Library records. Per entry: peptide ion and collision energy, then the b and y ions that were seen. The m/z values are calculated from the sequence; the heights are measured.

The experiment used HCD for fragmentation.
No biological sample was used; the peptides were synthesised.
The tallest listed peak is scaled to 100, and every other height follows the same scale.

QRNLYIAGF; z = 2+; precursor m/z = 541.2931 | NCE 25
166.086	100	y(1)
223.108	92	y(2)
256.651	1	b(4)(2+)
285.167	2	b(2)
294.145	39	y(3)
338.182	13	b(5)(2+)
394.724	19	b(6)(2+)
407.229	8	y(4)
430.243	11	b(7)(2+)
458.754	9	b(8)(2+)
512.294	13	b(4)
570.292	2	y(5)
675.357	61	b(5)
788.441	99	b(6)
859.478	84	b(7)
916.500	45	b(8)

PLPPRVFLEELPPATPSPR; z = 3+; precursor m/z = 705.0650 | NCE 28
175.119	1	y(1)
211.144	22	b(2)
272.172	1	y(2)
363.201	7	y(7)(2+)
411.727	100	y(8)(2+)
456.257	4	y(4)
460.789	1	b(8)(2+)
468.269	1	y(9)(2+)
557.304	2	y(5)
589.832	21	b(10)(2+)
628.341	2	y(6)
646.374	7	b(11)(2+)
694.900	2	b(12)(2+)
725.394	26	y(7)
727.388	3	y(13)(2+)
822.447	56	y(8)
903.499	4	y(16)(2+)
952.025	51	y(17)(2+)
1008.568	2	y(18)(2+)
1049.614	1	b(9)
1064.573	2	y(10)
1178.657	11	b(10)
1291.741	21	b(11)

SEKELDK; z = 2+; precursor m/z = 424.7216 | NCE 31
147.113	100	y(1)
217.082	35	b(2)
262.140	47	y(2)
316.684	30	y(5)(2+)
375.224	18	y(3)
474.219	16	b(4)
504.266	75	y(4)
632.361	95	y(5)
702.330	12	b(6)